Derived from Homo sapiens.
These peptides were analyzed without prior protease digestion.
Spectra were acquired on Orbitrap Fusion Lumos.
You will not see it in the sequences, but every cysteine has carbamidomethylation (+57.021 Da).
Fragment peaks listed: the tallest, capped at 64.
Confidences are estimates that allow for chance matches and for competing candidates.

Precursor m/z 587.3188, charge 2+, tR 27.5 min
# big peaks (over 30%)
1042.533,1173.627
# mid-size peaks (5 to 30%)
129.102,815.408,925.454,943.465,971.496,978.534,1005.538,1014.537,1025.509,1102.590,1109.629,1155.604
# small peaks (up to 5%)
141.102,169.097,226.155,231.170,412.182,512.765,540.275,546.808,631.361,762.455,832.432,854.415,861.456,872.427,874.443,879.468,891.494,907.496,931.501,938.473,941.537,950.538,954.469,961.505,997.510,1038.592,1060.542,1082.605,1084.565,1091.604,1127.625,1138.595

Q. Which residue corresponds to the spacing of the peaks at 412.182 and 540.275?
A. The gap comes to 128.093. The residue that fits is lysine (K), residue mass 128.095.

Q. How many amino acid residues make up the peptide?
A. Number of residues: 10.

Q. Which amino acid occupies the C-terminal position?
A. Residue: leucine or isoleucine (L/I).

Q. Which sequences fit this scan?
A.
1. APNEKM[Oxidation]KQVL [very high]

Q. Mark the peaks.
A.
mz,ion
141.102,a2
169.097,b2
231.170,y2
412.182,b4
512.765,b9-H2O++
540.275,b5
762.455,y6
815.408,b7
879.468,b8-CH4SO
891.494,y7
925.454,b8-H2O
941.537,y8-CH4SO
943.465,b8
978.534,b9-CH4SO
1005.538,y8
1014.537,a9
1025.509,b9-NH3
1038.592,y9-CH4SO
1042.533,b9
1102.590,y9
1173.627,parent